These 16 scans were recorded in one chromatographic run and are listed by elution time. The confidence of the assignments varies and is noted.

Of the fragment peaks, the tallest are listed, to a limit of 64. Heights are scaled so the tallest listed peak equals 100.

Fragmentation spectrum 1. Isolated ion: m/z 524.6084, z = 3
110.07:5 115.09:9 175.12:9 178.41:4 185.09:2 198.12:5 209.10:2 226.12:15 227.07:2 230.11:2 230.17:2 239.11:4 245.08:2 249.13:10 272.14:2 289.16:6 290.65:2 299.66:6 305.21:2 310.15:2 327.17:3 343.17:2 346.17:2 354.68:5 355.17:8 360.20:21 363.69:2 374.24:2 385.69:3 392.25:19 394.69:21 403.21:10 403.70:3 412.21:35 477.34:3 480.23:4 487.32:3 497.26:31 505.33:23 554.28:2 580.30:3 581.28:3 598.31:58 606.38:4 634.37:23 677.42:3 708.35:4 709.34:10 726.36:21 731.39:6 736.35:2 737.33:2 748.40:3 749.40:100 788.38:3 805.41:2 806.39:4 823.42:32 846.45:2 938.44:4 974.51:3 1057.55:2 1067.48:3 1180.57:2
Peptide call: [+304.2071]-SLEDPQTHANR
Conf.: 0.99
Precursor mass error: +0.6 ppm
Intensity explained: 90%
Bond coverage: 10 of 10
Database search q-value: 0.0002
Explained peaks: 175.12 (y1) | 289.16 (y2) | 360.20 (y3) | 497.26 (y4) | 249.13 (y4²⁺) | 598.31 (y5) | 299.66 (y5²⁺) | 726.36 (y6) | 363.69 (y6²⁺) | 823.42 (y7) | 412.21 (y7²⁺) | 938.44 (y8) | 1067.48 (y9) | 1180.57 (y10) | 392.25 (b1) | 505.33 (b2) | 634.37 (b3) | 749.40 (b4) | 846.45 (b5) | 974.51 (b6) | 272.14 (y2-NH3) | 343.17 (y3-NH3) | 480.23 (y4-NH3) | 580.30 (y5-H2O) | 581.28 (y5-NH3) | 290.65 (y5-H2O²⁺) | 708.35 (y6-H2O) | 709.34 (y6-NH3) | 354.68 (y6-H2O²⁺) | 355.17 (y6-NH3²⁺) | 805.41 (y7-H2O) | 806.39 (y7-NH3) | 403.21 (y7-H2O²⁺) | 403.70 (y7-NH3²⁺) | 487.32 (b2-H2O) | 731.39 (b4-H2O) | 1057.55 (b7-H2O) | 477.34 (a2) | 606.38 (a3) | 198.12 (internal PQ-CO) | 209.10 (internal HA) | 226.12 (internal PQ) | 227.07 (internal ED-H2O) | 230.11 (internal QT) | 239.11 (internal TH) | 245.08 (internal ED) | 310.15 (internal THA) | 327.17 (internal PQT) | 110.07 (imm H) | 305.21 (whole tag)

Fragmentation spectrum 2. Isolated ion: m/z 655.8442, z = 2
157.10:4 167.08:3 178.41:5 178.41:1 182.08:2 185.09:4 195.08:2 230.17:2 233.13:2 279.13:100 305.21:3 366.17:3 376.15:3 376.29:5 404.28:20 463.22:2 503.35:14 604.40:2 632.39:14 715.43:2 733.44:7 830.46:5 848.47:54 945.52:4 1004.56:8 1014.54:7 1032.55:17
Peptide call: [+304.2071]-VVETDPSPY
Conf.: 0.99
Precursor mass error: +0.9 ppm
Intensity explained: 95%
Bond coverage: 8 of 8
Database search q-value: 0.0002
Explained peaks: 182.08 (y1) | 279.13 (y2) | 366.17 (y3) | 463.22 (y4) | 404.28 (b1) | 503.35 (b2) | 632.39 (b3) | 733.44 (b4) | 848.47 (b5) | 945.52 (b6) | 1032.55 (b7) | 715.43 (b4-H2O) | 830.46 (b5-H2O) | 1014.54 (b7-H2O) | 376.29 (a1) | 604.40 (a3) | 1004.56 (a7) | 157.10 (internal PS-CO) | 167.08 (internal PS-H2O) | 185.09 (internal PS) | 305.21 (whole tag)

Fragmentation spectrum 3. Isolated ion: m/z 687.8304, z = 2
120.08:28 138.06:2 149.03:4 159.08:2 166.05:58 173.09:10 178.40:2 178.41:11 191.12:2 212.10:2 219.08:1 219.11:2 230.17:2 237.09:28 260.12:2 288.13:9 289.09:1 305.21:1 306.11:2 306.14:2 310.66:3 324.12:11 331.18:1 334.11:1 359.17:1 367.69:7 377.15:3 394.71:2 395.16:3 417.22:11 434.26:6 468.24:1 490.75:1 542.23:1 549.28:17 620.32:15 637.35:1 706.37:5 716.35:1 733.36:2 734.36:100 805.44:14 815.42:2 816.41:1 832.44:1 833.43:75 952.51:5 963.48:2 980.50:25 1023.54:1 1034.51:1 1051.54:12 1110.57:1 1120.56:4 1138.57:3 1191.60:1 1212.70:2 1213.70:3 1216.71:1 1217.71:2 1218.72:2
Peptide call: [+304.2071]-EDANVFASAM[+15.9949]
Conf.: 0.99
Precursor mass error: +0.3 ppm
Intensity explained: 88%
Bond coverage: 9 of 9
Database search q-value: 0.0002
Explained peaks: 166.05 (y1) | 237.09 (y2) | 324.12 (y3) | 395.16 (y4) | 542.23 (y5) | 434.26 (b1) | 549.28 (b2) | 620.32 (b3) | 734.36 (b4) | 833.43 (b5) | 980.50 (b6) | 1051.54 (b7) | 1138.57 (b8) | 173.09 (y2-CH4SO) | 219.08 (y2-H2O) | 260.12 (y3-CH4SO) | 306.11 (y3-H2O) | 377.15 (y4-H2O) | 716.35 (b4-H2O) | 815.42 (b5-H2O) | 816.41 (b5-NH3) | 963.48 (b6-NH3) | 1034.51 (b7-NH3) | 1120.56 (b8-H2O) | 1191.60 (b9-H2O) | 706.37 (a4) | 805.44 (a5) | 952.51 (a6) | 1023.54 (a7) | 1110.57 (a8) | 159.08 (internal AS) | 191.12 (internal FA-CO) | 219.11 (internal FA) | 288.13 (internal FAS-H2O) | 306.14 (internal FAS) | 120.08 (imm F) | 305.21 (whole tag)

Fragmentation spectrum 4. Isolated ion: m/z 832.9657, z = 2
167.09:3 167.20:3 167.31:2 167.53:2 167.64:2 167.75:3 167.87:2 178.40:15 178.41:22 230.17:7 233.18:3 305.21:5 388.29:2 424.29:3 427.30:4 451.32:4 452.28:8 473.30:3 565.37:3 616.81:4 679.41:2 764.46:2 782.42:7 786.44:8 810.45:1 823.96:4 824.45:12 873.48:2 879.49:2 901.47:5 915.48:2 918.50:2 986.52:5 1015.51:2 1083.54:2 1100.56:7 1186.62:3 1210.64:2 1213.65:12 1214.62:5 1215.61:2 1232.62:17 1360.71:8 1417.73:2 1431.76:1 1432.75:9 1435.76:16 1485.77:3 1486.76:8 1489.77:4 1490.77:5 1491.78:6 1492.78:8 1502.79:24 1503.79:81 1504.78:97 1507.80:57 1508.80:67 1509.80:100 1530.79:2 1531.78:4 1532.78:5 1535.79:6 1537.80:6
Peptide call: [+304.2071]-FLNAENAQK[+304.2071] + a sodium ion in place of a proton (+21.982 Da) (site open)
Conf.: 0.40
Explained peaks: 451.32 (y1) | 764.46 (y4) | 915.48 (y5) | 986.52 (y6) | 1100.56 (y7) | 1213.65 (y8) | 452.28 (b1) | 565.37 (b2) | 679.41 (b3) | 901.47 (b5) | 1015.51 (b6) | 1214.62 (b8) | 1083.54 (y7-NH3) | 424.29 (a1) | 873.48 (a5) | 1186.62 (a8) | 823.96 (parent-H2O²⁺) | 824.45 (parent-NH3²⁺) | 305.21 (whole tag)

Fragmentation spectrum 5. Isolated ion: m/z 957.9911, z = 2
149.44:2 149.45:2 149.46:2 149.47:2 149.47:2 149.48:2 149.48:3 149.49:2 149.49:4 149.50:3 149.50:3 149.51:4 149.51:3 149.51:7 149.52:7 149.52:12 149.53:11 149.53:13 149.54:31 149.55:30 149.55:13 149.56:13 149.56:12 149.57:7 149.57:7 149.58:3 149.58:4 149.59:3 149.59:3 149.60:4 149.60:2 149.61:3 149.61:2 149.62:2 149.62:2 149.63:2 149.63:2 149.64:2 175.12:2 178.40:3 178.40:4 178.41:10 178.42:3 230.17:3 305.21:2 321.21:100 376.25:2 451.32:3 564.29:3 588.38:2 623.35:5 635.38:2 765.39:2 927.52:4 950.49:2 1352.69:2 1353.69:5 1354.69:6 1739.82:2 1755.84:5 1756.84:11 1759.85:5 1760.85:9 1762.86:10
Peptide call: [+304.2071]-SGDVNLAESDLAYTR
Conf.: 0.40
Explained peaks: 175.12 (y1) | 623.35 (y5) | 564.29 (b3) | 305.21 (whole tag)

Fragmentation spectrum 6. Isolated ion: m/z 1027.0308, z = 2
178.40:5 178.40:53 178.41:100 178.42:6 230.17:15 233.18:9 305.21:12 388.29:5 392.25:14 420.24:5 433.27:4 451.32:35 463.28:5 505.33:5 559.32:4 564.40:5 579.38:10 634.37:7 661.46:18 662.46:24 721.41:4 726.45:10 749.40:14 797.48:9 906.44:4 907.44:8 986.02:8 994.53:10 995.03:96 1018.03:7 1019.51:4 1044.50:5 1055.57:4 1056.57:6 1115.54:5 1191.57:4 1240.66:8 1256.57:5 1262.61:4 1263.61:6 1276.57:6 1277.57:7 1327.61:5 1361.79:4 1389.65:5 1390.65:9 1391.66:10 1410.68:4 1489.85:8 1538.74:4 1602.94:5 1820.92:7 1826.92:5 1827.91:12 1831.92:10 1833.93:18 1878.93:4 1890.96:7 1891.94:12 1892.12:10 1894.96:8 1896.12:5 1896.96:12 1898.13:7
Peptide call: [+304.2071]-SIEDM[+15.9949]TEEAFQK[+304.2071] as its M+1 isotope
Conf.: 0.99
Intensity explained: 34%
Bond coverage: 9 of 11
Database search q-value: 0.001
Explained peaks: 451.32 (y1) | 579.38 (y2) | 726.45 (y3) | 797.48 (y4) | 1055.57 (y6) | 392.25 (b1) | 505.33 (b2) | 634.37 (b3) | 749.40 (b4) | 1191.57 (b8-CH4SO) | 1262.61 (b9-CH4SO) | 721.41 (a4) | 994.53 (parent-CH4SO²⁺) | 305.21 (whole tag) | 995.03 (parent-CH4SO²⁺ M+1) | 1056.57 (y6 M+1) | 1263.61 (b9-CH4SO M+1)

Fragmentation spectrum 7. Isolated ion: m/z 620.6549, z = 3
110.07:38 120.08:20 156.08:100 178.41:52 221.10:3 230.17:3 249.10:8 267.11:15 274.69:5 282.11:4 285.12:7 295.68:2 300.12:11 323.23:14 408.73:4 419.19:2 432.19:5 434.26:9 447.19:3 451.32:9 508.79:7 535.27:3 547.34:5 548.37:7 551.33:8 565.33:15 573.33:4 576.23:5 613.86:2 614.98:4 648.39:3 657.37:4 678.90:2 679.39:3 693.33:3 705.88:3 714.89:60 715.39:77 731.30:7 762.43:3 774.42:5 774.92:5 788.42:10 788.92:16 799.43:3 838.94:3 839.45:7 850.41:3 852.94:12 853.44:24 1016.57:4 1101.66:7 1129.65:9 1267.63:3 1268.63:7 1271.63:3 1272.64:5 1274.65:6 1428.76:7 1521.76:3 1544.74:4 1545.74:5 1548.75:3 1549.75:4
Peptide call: [+304.2071]-ERPEISLPSDFEH
Conf.: 0.99
Precursor mass error: +2.3 ppm
Intensity explained: 71%
Bond coverage: 10 of 12
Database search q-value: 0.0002
Explained peaks: 156.08 (y1) | 285.12 (y2) | 432.19 (y3) | 731.30 (y6) | 434.26 (b1) | 295.68 (b2²⁺) | 408.73 (b4²⁺) | 1016.57 (b6) | 508.79 (b6²⁺) | 1129.65 (b7) | 565.33 (b7²⁺) | 613.86 (b8²⁺) | 657.37 (b9²⁺) | 1428.76 (b10) | 714.89 (b10²⁺) | 788.42 (b11²⁺) | 852.94 (b12²⁺) | 267.11 (y2-H2O) | 573.33 (b2-NH3) | 799.43 (b4-NH3) | 705.88 (b10-H2O²⁺) | 1101.66 (a7) | 614.98 (parent-NH3³⁺) | 282.11 (internal PSD-H2O) | 300.12 (internal PSD) | 447.19 (internal PSDF) | 576.23 (internal PSDFE) | 110.07 (imm H) | 120.08 (imm F) | 715.39 (b10²⁺ M+1) | 788.92 (b11²⁺ M+1) | 853.44 (b12²⁺ M+1)

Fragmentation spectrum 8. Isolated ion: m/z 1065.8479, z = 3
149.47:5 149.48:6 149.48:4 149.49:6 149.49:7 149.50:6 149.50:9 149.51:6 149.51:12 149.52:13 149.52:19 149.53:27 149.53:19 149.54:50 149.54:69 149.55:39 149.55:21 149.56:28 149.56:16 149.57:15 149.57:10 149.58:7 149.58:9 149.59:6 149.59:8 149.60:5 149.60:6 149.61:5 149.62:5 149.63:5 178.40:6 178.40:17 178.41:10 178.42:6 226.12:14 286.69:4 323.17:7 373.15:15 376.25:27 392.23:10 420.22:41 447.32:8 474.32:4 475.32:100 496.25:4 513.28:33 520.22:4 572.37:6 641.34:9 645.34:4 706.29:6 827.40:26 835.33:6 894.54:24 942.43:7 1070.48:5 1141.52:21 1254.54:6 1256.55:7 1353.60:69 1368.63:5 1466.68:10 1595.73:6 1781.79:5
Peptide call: [+304.2071]-AVPPPQPQ[+0.9840]M[+15.9949]FGEELPDAQDGEQPGPSR
Conf.: 0.50
Lower-ranked matches: [+304.2071]-AVPPPQPQM[+15.9949]FGEELPDAQDGEQPGPSR as its M+1 isotope [0.35]
Explained peaks, assuming the first: 513.28 (y5) | 641.34 (y6) | 827.40 (y8) | 942.43 (y9) | 1070.48 (y10) | 1141.52 (y11) | 1256.55 (y12) | 1353.60 (y13) | 1466.68 (y14) | 1595.73 (y15) | 1781.79 (y17) | 376.25 (b1) | 475.32 (b2) | 572.37 (b3) | 894.54 (b6) | 496.25 (y5-NH3) | 447.32 (a2) | 323.17 (internal PPQ) | 420.22 (internal PPPQ)

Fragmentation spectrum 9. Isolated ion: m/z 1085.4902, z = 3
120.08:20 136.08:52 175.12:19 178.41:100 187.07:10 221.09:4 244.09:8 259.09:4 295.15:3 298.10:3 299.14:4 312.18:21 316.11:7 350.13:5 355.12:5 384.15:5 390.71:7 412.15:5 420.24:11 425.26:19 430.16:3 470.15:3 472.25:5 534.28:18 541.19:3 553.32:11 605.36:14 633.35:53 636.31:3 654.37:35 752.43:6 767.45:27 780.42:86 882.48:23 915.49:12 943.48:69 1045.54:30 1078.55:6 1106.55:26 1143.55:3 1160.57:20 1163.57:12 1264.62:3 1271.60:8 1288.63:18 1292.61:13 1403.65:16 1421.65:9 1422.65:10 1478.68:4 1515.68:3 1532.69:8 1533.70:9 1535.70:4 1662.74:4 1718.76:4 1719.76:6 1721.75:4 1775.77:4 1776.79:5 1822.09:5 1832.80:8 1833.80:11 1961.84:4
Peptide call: [+304.2071]-DNVFYYGEEGGGEEDQDYDITQLHR as its M+1 isotope
Conf.: 0.99
Intensity explained: 83%
Bond coverage: 23 of 24
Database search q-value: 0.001
Explained peaks: 175.12 (y1) | 312.18 (y2) | 425.26 (y3) | 553.32 (y4) | 654.37 (y5) | 767.45 (y6) | 882.48 (y7) | 1045.54 (y8) | 1160.57 (y9) | 1288.63 (y10) | 1403.65 (y11) | 1532.69 (y12) | 1718.76 (y14) | 1832.80 (y16) | 1961.84 (y17) | 420.24 (b1) | 534.28 (b2) | 633.35 (b3) | 780.42 (b4) | 943.48 (b5) | 1106.55 (b6) | 1163.57 (b7) | 1292.61 (b8) | 1421.65 (b9) | 1478.68 (b10) | 1535.70 (b11) | 1721.75 (b13) | 295.15 (y2-NH3) | 1271.60 (y10-NH3) | 636.31 (y10-NH3²⁺) | 1515.68 (y12-NH3) | 605.36 (a3) | 752.43 (a4) | 915.49 (a5) | 1078.55 (a6) | 1264.62 (a8) | 187.07 (internal GE) | 221.09 (internal YG) | 244.09 (internal DQ) | 259.09 (internal EE) | 298.10 (internal GEE-H2O) | 316.11 (internal GEE) | 350.13 (internal YGE) | 384.15 (internal YYG) | 120.08 (imm F) | 136.08 (imm Y) | 1422.65 (b9 M+1) | 1533.70 (y12 M+1) | 1719.76 (y14 M+1) | 1833.80 (y16 M+1)

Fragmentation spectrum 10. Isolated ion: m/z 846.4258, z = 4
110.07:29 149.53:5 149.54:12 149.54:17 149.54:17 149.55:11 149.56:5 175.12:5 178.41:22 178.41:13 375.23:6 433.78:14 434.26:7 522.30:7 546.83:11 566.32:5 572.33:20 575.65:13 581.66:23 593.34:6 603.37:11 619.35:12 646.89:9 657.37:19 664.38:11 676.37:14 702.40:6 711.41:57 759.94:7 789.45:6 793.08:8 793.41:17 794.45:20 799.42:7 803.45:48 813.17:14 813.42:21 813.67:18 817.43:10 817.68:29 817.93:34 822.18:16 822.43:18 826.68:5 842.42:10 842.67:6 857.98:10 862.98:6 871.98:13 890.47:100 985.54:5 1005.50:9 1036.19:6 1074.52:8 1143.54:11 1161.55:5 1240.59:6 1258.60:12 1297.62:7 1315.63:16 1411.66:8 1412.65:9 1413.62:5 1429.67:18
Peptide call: [+304.2071]-EK[+304.2071]PELSEPSHLNGPSS[+79.9663]DPEAAFLSR
Conf.: 0.85
Lower-ranked matches: [+304.2071]-EK[+304.2071]PELSEPSHLNGPS[+79.9663]SDPEAAFLSR [0.15]
Precursor mass error: +0.1 ppm
Intensity explained: 57%
Bond coverage: 20 of 24
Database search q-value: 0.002
Explained peaks, assuming the first: 175.12 (y1) | 375.23 (y3) | 522.30 (y4) | 593.34 (y5) | 664.38 (y6) | 793.41 (y7) | 890.47 (y8) | 1005.50 (y9) | 434.26 (b1) | 433.78 (b2²⁺) | 546.83 (b4²⁺) | 603.37 (b5²⁺) | 646.89 (b6²⁺) | 711.41 (b7²⁺) | 759.94 (b8²⁺) | 803.45 (b9²⁺) | 871.98 (b10²⁺) | 581.66 (b10³⁺) | 619.35 (b11³⁺) | 985.54 (b12²⁺) | 657.37 (b12³⁺) | 676.37 (b13³⁺) | 1074.52 (y10-H3PO4) | 1161.55 (y11-H3PO4) | 1258.60 (y12-H3PO4) | 1315.63 (y13-H3PO4) | 1429.67 (y14-H3PO4) | 702.40 (b7-H2O²⁺) | 794.45 (b9-H2O²⁺) | 862.98 (b10-H2O²⁺) | 110.07 (imm H)

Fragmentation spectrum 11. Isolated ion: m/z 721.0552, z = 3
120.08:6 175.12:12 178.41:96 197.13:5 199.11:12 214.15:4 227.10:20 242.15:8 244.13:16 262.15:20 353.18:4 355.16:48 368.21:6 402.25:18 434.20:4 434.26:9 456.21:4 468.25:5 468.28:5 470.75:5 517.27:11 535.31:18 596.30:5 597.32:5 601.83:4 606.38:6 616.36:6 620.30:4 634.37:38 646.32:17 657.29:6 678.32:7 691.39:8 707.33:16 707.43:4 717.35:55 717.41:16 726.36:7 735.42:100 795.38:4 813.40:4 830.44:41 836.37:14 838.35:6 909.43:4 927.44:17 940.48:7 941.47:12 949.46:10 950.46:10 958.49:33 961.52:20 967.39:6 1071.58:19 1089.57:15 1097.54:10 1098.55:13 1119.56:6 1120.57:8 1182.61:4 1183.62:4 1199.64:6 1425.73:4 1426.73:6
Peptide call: [+304.2071]-ETVTPEQLQIAEDNLR as its M+1 isotope
Conf.: 0.99
Intensity explained: 64%
Bond coverage: 13 of 15
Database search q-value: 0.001
Explained peaks: 175.12 (y1) | 402.25 (y3) | 517.27 (y4) | 646.32 (y5) | 717.35 (y6) | 830.44 (y7) | 958.49 (y8) | 1071.58 (y9) | 1199.64 (y10) | 1425.73 (y12) | 434.26 (b1) | 535.31 (b2) | 634.37 (b3) | 735.42 (b4) | 961.52 (b6) | 1089.57 (b7) | 940.48 (y8-H2O) | 941.47 (y8-NH3) | 470.75 (y8-H2O²⁺) | 1182.61 (y10-NH3) | 616.36 (b3-H2O) | 717.41 (b4-H2O) | 606.38 (a3) | 707.43 (a4) | 199.11 (internal TP) | 214.15 (internal QL-CO) | 227.10 (internal PE) | 242.15 (internal QL) | 355.16 (internal PEQ) | 456.21 (internal TPEQ) | 468.25 (internal PEQL) | 596.30 (internal PEQLQ) | 1183.62 (y10-NH3 M+1) | 1426.73 (y12 M+1)

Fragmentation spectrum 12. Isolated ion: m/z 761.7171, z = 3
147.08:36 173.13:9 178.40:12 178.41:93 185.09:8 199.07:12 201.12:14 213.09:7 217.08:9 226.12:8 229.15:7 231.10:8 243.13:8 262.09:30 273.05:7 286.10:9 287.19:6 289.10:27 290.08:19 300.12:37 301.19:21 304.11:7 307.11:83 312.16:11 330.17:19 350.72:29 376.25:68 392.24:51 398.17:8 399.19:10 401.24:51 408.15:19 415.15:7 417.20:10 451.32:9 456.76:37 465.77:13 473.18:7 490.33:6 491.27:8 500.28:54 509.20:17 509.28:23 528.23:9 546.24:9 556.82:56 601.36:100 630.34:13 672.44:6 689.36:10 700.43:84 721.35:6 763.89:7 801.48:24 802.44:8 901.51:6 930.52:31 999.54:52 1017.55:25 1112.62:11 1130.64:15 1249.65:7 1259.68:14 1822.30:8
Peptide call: [+304.2071]-APQVTESIESSELVTTC[+57.0215]Q
Conf.: 0.99
Precursor mass error: +1.0 ppm
Intensity explained: 56%
Bond coverage: 13 of 17
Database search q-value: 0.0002
Explained peaks: 147.08 (y1) | 307.11 (y2) | 408.15 (y3) | 509.20 (y4) | 721.35 (y6) | 376.25 (b1) | 601.36 (b3) | 700.43 (b4) | 801.48 (b5) | 930.52 (b6) | 1017.55 (b7) | 1130.64 (b8) | 1259.68 (b9) | 289.10 (y2-H2O) | 290.08 (y2-NH3) | 999.54 (b7-H2O) | 1112.62 (b8-H2O) | 672.44 (a4) | 173.13 (internal VT-CO) | 199.07 (internal ES-H2O) | 201.12 (internal VT) | 213.09 (internal TE-H2O) | 217.08 (internal ES) | 226.12 (internal PQ) | 231.10 (internal TE) | 243.13 (internal IE) | 262.09 (internal TC[+57.0215]) | 286.10 (internal ESS-H2O) | 304.11 (internal ESS) | 312.16 (internal VTE-H2O) | 330.17 (internal VTE) | 417.20 (internal VTES)

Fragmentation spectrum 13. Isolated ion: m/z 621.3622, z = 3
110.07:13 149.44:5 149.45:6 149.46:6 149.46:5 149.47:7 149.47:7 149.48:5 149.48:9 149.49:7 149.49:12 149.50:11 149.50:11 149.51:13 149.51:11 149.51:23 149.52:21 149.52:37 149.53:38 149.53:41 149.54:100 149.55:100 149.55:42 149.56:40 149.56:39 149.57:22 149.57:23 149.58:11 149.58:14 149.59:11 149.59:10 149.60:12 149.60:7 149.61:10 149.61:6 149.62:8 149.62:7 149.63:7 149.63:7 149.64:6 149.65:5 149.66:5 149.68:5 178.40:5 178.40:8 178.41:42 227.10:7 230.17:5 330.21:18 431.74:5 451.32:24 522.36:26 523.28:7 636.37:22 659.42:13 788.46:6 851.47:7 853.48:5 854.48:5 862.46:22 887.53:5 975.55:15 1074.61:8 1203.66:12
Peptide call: [+304.2071]-W[+31.9898]LPELVEHAK[+304.2071]
Conf.: 0.90
Precursor mass error: +2.8 ppm
Intensity explained: 18%
Bond coverage: 8 of 9
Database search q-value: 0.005
Explained peaks: 451.32 (y1) | 522.36 (y2) | 659.42 (y3) | 330.21 (y3²⁺) | 788.46 (y4) | 887.53 (y5) | 523.28 (b1) | 636.37 (b2) | 862.46 (b4) | 975.55 (b5) | 1074.61 (b6) | 1203.66 (b7) | 110.07 (imm H)

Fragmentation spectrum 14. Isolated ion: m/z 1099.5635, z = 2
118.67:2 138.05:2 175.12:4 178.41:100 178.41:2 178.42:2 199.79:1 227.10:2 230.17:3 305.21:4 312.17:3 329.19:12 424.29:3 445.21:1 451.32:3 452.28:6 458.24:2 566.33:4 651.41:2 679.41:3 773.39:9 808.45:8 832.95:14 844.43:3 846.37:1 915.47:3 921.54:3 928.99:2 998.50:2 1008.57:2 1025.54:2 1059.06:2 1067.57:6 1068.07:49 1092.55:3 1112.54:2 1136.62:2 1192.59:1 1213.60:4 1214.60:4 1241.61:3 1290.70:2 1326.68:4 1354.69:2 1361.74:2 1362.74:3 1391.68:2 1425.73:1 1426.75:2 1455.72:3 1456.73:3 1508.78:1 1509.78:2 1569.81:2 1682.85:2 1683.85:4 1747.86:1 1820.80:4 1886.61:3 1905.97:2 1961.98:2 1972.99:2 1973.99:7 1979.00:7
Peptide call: [+304.2071]-FNLELSQM[+15.9949]AAPAFEPGR
Conf.: 0.99
Precursor mass error: -1.7 ppm
Intensity explained: 33%
Bond coverage: 13 of 16
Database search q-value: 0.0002
Explained peaks: 175.12 (y1) | 329.19 (y3) | 458.24 (y4) | 773.39 (y7) | 844.43 (y8) | 915.47 (y9) | 452.28 (b1) | 566.33 (b2) | 679.41 (b3) | 808.45 (b4) | 921.54 (b5) | 1008.57 (b6) | 1136.62 (b7) | 1354.69 (b9) | 1425.73 (b10) | 312.17 (y3-NH3) | 998.50 (y10-CH4SO) | 1213.60 (y12-CH4SO) | 1326.68 (y13-CH4SO) | 1455.72 (y14-CH4SO) | 1682.85 (y16-CH4SO) | 1290.70 (b9-CH4SO) | 1361.74 (b10-CH4SO) | 424.29 (a1) | 651.41 (a3) | 1067.57 (parent-CH4SO²⁺) | 445.21 (internal PAFE) | 305.21 (whole tag) | 1214.60 (y12-CH4SO M+1) | 1426.75 (b10 M+1) | 1456.73 (y14-CH4SO M+1) | 1683.85 (y16-CH4SO M+1)

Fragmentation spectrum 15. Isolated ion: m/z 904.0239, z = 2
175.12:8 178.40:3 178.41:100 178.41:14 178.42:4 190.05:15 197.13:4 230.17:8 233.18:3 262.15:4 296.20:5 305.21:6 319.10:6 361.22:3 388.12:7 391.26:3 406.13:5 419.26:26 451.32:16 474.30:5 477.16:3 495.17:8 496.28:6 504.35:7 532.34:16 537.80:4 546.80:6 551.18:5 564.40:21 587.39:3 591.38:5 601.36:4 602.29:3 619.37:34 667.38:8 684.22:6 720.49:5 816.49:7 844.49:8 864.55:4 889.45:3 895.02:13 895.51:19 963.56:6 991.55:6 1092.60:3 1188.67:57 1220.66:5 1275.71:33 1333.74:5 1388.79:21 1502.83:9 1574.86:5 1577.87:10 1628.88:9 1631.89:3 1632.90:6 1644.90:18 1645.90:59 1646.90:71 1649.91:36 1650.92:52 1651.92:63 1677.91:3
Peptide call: [+304.2071]-NLSPQFTQLLVSR
Conf.: 0.99
Precursor mass error: +0.5 ppm
Intensity explained: 34%
Bond coverage: 11 of 12
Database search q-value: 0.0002
Explained peaks: 175.12 (y1) | 262.15 (y2) | 361.22 (y3) | 474.30 (y4) | 587.39 (y5) | 816.49 (y7) | 963.56 (y8) | 1188.67 (y10) | 1275.71 (y11) | 1388.79 (y12) | 419.26 (b1) | 532.34 (b2) | 619.37 (b3) | 844.49 (b5) | 991.55 (b6) | 1092.60 (b7) | 1220.66 (b8) | 1333.74 (b9) | 537.80 (y9-NH3²⁺) | 601.36 (b3-H2O) | 391.26 (a1) | 504.35 (a2) | 591.38 (a3) | 895.02 (parent-H2O²⁺) | 895.51 (parent-NH3²⁺) | 602.29 (internal PQFTQ) | 305.21 (whole tag)

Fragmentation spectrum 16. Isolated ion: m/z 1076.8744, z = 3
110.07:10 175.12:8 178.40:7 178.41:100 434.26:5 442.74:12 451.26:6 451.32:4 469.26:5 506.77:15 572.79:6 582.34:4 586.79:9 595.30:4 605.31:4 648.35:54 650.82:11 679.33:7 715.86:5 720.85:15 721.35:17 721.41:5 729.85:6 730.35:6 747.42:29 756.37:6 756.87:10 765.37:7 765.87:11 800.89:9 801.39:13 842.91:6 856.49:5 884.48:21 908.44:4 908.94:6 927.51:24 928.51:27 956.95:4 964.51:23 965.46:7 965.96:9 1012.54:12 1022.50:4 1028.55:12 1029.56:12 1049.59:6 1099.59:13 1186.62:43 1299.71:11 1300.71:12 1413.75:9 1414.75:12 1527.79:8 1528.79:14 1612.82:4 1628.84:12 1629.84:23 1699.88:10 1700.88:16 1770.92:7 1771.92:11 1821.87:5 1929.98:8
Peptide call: [+304.2071]-EVDVHQC[+57.0215]QGTAATNNISATPTFLFFR
Conf.: 0.99
Precursor mass error: +0.6 ppm
Intensity explained: 76%
Bond coverage: 21 of 25
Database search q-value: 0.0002
Explained peaks: 175.12 (y1) | 469.26 (y3) | 582.34 (y4) | 927.51 (y7) | 1028.55 (y8) | 1099.59 (y9) | 1186.62 (y10) | 1299.71 (y11) | 1413.75 (y12) | 1527.79 (y13) | 1628.84 (y14) | 1699.88 (y15) | 1770.92 (y16) | 434.26 (b1) | 648.35 (b3) | 747.42 (b4) | 884.48 (b5) | 442.74 (b5²⁺) | 1012.54 (b6) | 506.77 (b6²⁺) | 586.79 (b7²⁺) | 650.82 (b8²⁺) | 679.33 (b9²⁺) | 729.85 (b10²⁺) | 765.37 (b11²⁺) | 800.89 (b12²⁺) | 908.44 (b14²⁺) | 965.46 (b15²⁺) | 720.85 (b10-H2O²⁺) | 756.37 (b11-H2O²⁺) | 956.95 (b15-NH3²⁺) | 856.49 (a5) | 110.07 (imm H) | 721.35 (b10-H2O²⁺ M+1) | 730.35 (b10²⁺ M+1) | 756.87 (b11-H2O²⁺ M+1) | 765.87 (b11²⁺ M+1) | 801.39 (b12²⁺ M+1) | 908.94 (b14²⁺ M+1) | 928.51 (y7 M+1) | 965.96 (b15²⁺ M+1) | 1029.56 (y8 M+1) | 1300.71 (y11 M+1) | 1414.75 (y12 M+1) | 1528.79 (y13 M+1) | 1629.84 (y14 M+1) | 1700.88 (y15 M+1) | 1771.92 (y16 M+1)

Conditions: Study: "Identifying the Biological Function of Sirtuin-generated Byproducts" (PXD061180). The material is from Homo sapiens. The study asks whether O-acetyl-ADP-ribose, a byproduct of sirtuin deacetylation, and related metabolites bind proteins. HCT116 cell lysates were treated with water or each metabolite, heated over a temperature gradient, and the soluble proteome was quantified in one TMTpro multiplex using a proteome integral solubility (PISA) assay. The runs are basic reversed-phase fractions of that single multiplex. Sample details: strain: HCT116; material: cell lysate; extract: soluble fraction after 48-58 °C heat gradient; multiplexed treatments: water control, O-acetyl-ADP-ribose, ADP-ribose, nicotinamide, NAD, AMP (1 mM each). Cleavage enzyme: trypsin. Instrument: Orbitrap Fusion Lumos (fragmentation by HCD).